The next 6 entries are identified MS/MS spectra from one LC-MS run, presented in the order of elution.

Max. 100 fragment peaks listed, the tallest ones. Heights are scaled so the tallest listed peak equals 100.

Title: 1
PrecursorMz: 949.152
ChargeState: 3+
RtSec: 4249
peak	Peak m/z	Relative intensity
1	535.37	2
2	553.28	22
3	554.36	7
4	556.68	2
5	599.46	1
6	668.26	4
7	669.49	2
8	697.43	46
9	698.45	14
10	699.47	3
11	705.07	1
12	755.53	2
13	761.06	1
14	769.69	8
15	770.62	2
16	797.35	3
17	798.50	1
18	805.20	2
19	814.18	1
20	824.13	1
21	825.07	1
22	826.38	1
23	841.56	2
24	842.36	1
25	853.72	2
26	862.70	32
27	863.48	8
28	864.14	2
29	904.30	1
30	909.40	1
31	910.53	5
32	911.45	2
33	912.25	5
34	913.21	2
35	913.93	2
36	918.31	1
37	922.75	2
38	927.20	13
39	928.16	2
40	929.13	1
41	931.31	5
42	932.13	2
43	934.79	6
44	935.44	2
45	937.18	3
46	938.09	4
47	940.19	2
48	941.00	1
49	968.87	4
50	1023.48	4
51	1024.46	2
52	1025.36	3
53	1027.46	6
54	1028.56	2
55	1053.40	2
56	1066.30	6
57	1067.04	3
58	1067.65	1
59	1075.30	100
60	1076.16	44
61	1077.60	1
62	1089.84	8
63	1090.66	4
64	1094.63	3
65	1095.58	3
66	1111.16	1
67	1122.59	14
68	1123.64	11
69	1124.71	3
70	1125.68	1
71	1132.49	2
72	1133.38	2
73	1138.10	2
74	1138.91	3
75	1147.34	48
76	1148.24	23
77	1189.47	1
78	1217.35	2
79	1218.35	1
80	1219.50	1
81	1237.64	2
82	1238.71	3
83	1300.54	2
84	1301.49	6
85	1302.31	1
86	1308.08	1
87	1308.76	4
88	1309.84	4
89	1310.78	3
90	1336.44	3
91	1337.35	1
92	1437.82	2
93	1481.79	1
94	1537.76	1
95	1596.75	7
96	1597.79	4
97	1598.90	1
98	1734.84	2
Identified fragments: y20^2 at 1075.30; b21^2 at 1147.34; b6 at 697.43; b16^2 at 862.70; y5 at 553.28; b6 M+1 at 698.45; y10 at 1122.59; y10 M+1 at 1123.64; b20^2 at 1089.84; y5 M+1 at 554.36; b17^2 at 912.25; y8 at 910.53; y9 at 1023.48; y12 at 1308.76; y6 at 668.26; y7 at 797.35; b19^2 at 1025.36; b25^2 at 1336.44; b10-NH3 at 1094.63; y13 at 1437.82; b15^2 at 805.20; y11 at 1237.64; y8 M+1 at 911.45; y9 M+1 at 1024.46; y7 M+1 at 798.50
First choice: ARQIIDSRGNPTVEADVILEDGTYGR 0.99
Mods: none
Bond coverage: 11 of 25
Precursor neutral mass: 2844.434 Da

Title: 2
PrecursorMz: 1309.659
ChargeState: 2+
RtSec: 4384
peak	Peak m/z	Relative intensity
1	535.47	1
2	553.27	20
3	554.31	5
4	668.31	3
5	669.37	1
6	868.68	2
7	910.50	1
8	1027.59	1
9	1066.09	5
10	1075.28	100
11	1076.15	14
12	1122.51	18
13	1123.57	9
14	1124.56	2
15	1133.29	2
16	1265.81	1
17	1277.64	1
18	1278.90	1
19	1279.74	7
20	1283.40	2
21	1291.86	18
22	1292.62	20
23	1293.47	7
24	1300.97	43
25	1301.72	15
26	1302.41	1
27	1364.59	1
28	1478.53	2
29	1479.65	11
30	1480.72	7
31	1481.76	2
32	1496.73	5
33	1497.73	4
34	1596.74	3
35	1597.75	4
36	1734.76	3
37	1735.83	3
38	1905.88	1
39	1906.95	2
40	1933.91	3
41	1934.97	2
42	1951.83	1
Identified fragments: y20^2 at 1075.28; prec-H2O^2 at 1300.97; b12-H2O at 1292.62; y5 at 553.27; y10 at 1122.51; b14-NH3 at 1479.65; y10 M+1 at 1123.57; b14-NH3 M+1 at 1480.72; b12-H2O M+1 at 1293.47; b14 at 1496.73; y20-H2O^2 at 1066.09; y5 M+1 at 554.31; b14 M+1 at 1497.73; y16 at 1734.76; y16 M+1 at 1735.83; b18-NH3 at 1933.91; y6 at 668.31; b18-NH3 M+1 at 1934.97; y8 at 910.50; y6 M+1 at 669.37
First choice: QIIDSRGNPTVEADVILEDGTYGR 0.90
Mods: none
Bond coverage: 6 of 23
Precursor neutral mass: 2617.303 Da

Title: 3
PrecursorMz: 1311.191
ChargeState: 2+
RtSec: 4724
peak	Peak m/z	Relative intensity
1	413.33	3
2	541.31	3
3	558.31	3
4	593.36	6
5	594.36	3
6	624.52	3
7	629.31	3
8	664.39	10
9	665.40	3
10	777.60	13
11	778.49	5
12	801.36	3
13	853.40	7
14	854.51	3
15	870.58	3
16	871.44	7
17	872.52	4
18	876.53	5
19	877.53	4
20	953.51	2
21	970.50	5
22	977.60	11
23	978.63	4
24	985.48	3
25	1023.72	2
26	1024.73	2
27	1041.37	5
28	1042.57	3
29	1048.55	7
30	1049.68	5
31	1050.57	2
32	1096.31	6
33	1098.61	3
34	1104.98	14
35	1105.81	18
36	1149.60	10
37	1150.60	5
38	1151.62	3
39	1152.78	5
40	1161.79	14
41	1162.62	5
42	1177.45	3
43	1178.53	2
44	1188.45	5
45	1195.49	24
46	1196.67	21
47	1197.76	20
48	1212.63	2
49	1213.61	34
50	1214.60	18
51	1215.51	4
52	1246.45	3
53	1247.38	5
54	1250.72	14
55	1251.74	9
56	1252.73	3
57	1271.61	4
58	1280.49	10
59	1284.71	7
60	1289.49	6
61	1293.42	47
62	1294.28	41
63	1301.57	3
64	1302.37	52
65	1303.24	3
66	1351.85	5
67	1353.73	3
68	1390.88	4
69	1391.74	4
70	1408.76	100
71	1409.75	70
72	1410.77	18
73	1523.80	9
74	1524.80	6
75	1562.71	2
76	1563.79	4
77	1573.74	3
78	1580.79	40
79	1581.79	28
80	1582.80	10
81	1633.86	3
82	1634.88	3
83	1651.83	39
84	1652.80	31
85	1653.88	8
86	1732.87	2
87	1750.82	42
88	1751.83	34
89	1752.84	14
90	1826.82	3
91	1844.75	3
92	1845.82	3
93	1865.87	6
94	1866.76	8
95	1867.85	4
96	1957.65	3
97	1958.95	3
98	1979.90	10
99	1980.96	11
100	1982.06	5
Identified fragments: y14 at 1408.76; y14 M+1 at 1409.75; prec-H2O^2 at 1302.37; y18 at 1750.82; y16 at 1580.79; y17 at 1651.83; y18 M+1 at 1751.83; b12 at 1213.61; y17 M+1 at 1652.80; y16 M+1 at 1581.79; b12-H2O at 1195.49; b12 M+1 at 1214.60; y12 at 1250.72; y23^2 at 1161.79; y22^2 at 1104.98; y7 at 777.60; y9 at 977.60; y20 M+1 at 1980.96; y6 at 664.39; y11 at 1149.60; y20 at 1979.90; y15 at 1523.80; y12 M+1 at 1251.74; y19 M+1 at 1866.76; y10 at 1048.55; b8-H2O at 853.40; b8 at 871.44; y19 at 1865.87; y15 M+1 at 1524.80; y5 at 593.36; y11 M+1 at 1150.60; y7 M+1 at 778.49; y8 at 876.53; b9 at 970.50; y10 M+1 at 1049.68; y13 at 1351.85; y16-NH3 at 1563.79; y9 M+1 at 978.63; b8 M+1 at 872.52; b5 at 541.31; b19-H2O at 1826.82; y17-NH3 at 1634.88; y6 M+1 at 665.40; b16 at 1573.74; b11 at 1098.61; b14-H2O at 1353.73; y17-H2O at 1633.86; y18-H2O at 1732.87; b9-NH3 at 953.51
First choice: EVAIKTNDVAGDGTTTATVLAYAIAR 0.99
Mods: none
Bond coverage: 19 of 25
Precursor neutral mass: 2620.367 Da

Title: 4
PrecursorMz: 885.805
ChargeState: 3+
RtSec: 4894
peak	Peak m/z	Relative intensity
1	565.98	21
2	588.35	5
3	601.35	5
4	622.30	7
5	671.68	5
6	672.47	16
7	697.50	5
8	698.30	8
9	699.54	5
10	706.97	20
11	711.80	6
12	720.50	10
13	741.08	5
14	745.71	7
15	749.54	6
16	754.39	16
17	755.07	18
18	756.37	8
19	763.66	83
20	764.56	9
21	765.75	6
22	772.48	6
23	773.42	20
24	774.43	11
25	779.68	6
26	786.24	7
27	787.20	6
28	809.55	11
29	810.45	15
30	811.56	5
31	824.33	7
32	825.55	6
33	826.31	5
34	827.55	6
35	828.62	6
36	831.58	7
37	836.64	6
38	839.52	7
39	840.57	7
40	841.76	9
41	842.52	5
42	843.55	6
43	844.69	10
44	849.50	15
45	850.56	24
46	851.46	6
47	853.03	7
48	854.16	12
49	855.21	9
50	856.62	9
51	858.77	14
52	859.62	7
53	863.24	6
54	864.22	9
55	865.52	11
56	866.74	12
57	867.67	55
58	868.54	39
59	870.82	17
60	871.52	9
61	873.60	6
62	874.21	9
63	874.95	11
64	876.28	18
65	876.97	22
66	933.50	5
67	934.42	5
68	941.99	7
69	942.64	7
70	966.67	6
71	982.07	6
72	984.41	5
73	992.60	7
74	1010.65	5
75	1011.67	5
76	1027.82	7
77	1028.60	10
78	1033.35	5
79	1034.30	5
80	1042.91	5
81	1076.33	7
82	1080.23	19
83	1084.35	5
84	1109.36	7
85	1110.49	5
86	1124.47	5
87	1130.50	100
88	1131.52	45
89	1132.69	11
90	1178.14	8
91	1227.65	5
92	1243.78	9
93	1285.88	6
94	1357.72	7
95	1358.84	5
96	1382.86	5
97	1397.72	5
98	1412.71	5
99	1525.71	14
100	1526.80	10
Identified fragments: y11 at 1130.50; b15^2 at 763.66; y11 M+1 at 1131.52; y11^2 at 565.98; b14^2 at 706.97; y8 at 773.42; y7 at 672.47; b15-H2O^2 at 754.39; b15 at 1525.71; y8 M+1 at 774.43; b15 M+1 at 1526.80; y12 at 1243.78; y8-NH3 at 756.37; b23^2 at 1178.14; b18^2 at 941.99; b19^2 at 992.60; y13 at 1357.72; y13 M+1 at 1358.84; y6 at 601.35; b14 at 1412.71
First choice: AKIELSGAQEASINLPFITADANGPK 0.90
Mods: none
Bond coverage: 7 of 25
Precursor neutral mass: 2654.393 Da

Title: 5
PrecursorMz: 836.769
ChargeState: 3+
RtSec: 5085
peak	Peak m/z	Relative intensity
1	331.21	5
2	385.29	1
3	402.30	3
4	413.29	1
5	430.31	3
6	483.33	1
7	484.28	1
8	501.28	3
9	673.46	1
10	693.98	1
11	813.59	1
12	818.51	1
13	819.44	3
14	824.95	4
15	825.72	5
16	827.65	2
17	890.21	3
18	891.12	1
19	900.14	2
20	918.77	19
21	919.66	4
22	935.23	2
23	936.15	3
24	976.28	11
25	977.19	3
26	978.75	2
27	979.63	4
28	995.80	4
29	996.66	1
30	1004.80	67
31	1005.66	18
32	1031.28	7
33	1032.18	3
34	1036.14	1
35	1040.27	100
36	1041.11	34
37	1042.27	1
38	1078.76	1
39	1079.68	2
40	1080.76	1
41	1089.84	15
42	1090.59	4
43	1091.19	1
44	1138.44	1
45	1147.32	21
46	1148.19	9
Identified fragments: y21^2 at 1040.27; y20^2 at 1004.80; y23^2 at 1147.32; y18^2 or b19^2 at 918.77; y22^2 at 1089.84; y19^2 at 976.28; y21-H2O^2 at 1031.28; b3 at 331.21; y20-H2O^2 at 995.80; y17^2 at 890.21; b5 at 501.28; b4 at 430.31; a4 at 402.30
First choice: TNDVAGDGTTTATVLAYAIAREGLK 0.90
Mods: none
Bond coverage: 6 of 24
Precursor neutral mass: 2507.285 Da

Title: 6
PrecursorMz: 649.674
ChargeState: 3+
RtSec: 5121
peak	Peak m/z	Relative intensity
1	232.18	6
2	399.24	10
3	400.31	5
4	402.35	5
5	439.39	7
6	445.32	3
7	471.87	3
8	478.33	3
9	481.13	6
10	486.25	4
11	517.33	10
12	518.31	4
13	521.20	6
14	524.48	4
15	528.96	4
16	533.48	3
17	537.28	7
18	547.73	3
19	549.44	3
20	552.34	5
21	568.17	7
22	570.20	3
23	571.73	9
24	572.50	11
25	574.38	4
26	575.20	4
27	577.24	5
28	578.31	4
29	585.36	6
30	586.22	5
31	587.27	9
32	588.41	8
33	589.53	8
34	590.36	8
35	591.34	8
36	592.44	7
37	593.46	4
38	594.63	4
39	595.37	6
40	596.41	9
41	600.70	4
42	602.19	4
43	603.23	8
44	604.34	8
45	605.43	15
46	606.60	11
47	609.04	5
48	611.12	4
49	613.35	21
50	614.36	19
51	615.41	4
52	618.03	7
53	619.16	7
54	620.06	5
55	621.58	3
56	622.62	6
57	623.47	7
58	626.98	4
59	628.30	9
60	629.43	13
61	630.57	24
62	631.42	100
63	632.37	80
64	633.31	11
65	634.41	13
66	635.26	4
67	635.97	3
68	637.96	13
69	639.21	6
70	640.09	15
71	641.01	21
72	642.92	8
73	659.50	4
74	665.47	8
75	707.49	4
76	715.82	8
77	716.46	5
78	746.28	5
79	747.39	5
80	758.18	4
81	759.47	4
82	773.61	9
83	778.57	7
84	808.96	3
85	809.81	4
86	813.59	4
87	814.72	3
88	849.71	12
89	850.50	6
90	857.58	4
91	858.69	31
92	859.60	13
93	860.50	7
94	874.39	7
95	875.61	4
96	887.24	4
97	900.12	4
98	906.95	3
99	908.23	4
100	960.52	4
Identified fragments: b15^2 at 858.69; y6 at 630.57; y6-NH3 at 613.35; b15-H2O^2 at 849.71; y5 at 517.33; a4 at 399.24; b13^2 at 773.61; b5 at 587.27; y8 at 874.39; y2 at 232.18; y4 at 402.35; y5 M+1 at 518.31; b7 at 813.59; y7 at 759.47; b8 at 960.52
First choice: KNSPC[+57.0215]IIFIDELDAVGR 0.99
Mods: carbamidomethylation on C5
Bond coverage: 9 of 16
Precursor neutral mass: 1946.000 Da

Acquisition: Origin (species): Borreliella burgdorferi. Gradient profiling of Borrelia burgdorferi lysate on a glycerol gradient to find RNA-binding proteins that co-sediment with small RNAs and nascent mRNAs. Proteins in each gradient fraction of one lysate were identified by label-free LC-MS/MS; candidate proteins were then tested for RNA chaperone activity in vitro. Cell lysate separated on 10-40% glycerol gradient into 20 fractions; filter-aided SDS/urea digestion with trypsin, C18 desalting; nanoAcquity BEH C18 nanoLC, LTQ Orbitrap Velos, top-10 data-dependent CID, label-free. Sample conditions: run type: fraction series; strain: B31-5A4; material: cell lysate; medium: BSK-II medium; extract: glycerol gradient 10-40% fraction; fraction: fraction 7. The digest was prepared with trypsin. The peptide ions were fragmented by CID; the mass spectrometer was LTQ Orbitrap Velos. Fragments were measured at unit resolution, so match them within 0.5 m/z.